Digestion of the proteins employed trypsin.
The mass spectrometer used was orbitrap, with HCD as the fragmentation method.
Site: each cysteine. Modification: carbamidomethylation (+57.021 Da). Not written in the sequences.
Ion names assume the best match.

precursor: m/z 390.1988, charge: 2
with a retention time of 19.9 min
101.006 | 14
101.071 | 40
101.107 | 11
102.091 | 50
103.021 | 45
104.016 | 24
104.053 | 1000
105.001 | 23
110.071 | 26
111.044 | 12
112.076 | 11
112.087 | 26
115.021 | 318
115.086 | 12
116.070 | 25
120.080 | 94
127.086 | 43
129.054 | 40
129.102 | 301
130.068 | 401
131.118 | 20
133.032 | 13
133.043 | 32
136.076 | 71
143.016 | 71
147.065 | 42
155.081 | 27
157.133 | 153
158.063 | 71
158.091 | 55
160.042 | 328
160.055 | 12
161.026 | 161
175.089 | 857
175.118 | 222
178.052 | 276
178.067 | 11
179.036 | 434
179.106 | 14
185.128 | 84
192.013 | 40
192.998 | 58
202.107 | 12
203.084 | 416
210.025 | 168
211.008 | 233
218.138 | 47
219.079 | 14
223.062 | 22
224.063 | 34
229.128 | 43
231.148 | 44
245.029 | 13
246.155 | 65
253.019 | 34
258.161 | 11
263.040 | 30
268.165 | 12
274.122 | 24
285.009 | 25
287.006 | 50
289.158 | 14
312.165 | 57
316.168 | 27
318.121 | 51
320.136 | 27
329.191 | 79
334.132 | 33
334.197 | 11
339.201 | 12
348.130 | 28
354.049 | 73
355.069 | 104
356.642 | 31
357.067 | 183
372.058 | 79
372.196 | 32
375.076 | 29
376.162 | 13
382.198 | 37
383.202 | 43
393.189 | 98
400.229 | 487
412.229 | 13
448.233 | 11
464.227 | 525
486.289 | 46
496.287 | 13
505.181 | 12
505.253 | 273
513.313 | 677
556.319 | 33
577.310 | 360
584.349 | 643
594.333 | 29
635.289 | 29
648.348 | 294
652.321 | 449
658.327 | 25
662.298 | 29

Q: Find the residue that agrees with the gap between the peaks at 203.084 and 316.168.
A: The gap equals 113.084 and corresponds to leucine or isoleucine (L/I), which has a residue mass of 113.084.

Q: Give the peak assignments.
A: {"y1 +R": 175.118, "y2 +A": 246.155, "y3 +M(ox)": 393.189, "y4 +A": 464.227, "y5 +I": 577.310, "y5(2+)": 289.158, "y6 +A": 648.348, "b2 +MA": 203.084, "b3 +I": 316.168, "y1-17": 158.091, "y2-17": 229.128, "y3-64": 329.191, "y3-17": 376.162, "y4-64": 400.229, "y5-64": 513.313, "y6-64": 584.349, "a2": 175.089, "imm M": 104.053, "imm R-17": 112.087}

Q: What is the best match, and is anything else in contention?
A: MAIAM(ox)AR 99%